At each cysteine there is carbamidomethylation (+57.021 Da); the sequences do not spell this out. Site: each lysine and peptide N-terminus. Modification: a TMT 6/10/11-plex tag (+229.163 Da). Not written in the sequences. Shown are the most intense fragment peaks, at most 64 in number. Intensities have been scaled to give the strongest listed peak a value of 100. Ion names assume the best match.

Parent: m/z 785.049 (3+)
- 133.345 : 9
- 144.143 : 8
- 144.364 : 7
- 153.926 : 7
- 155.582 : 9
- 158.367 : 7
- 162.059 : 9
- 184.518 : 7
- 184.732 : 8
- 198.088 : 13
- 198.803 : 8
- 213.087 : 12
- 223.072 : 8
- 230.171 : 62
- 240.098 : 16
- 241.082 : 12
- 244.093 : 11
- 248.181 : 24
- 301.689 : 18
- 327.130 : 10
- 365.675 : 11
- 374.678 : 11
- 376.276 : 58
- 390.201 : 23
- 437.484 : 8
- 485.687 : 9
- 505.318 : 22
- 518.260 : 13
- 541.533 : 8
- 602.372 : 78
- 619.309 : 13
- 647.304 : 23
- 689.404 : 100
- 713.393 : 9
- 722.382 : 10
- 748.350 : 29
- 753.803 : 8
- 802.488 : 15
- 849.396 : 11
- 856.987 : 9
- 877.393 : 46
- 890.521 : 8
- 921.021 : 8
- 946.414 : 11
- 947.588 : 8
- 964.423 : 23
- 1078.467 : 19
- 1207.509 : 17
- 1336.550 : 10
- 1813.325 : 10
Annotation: 376.276 y1, 505.318 y2, 602.372 y3, 301.689 y3 2+, 689.404 y4, 802.488 y5, 390.201 b1, 518.260 b2, 647.304 b3, 748.350 b4, 877.393 b5, 964.423 b6, 1078.467 b7, 1207.509 b8, 1336.550 b9, 946.414 b6-H2O, 619.309 a3, 849.396 a5, 244.093 int(NE), 230.171 whole tag
Proposed peptide: CQETESNEEQSISPEK
Probability correct: 99%
Elemental formula: C90[13C]8H159N23[15N]2O39S
Calculated monoisotopic mass: 2352.1157 Da
Explained intensity: 67%
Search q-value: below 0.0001
Taxon: Mus musculus
Residues the ladder does not order: Q10-S11

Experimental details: This sample is of Mus musculus origin. Conditions of this sample: material: spinal cord, Triton X-100 insoluble fraction; extract: 0.5% Triton X-100 insoluble fraction. Protein cleavage by trypsin. Instrument | Orbitrap Fusion Lumos.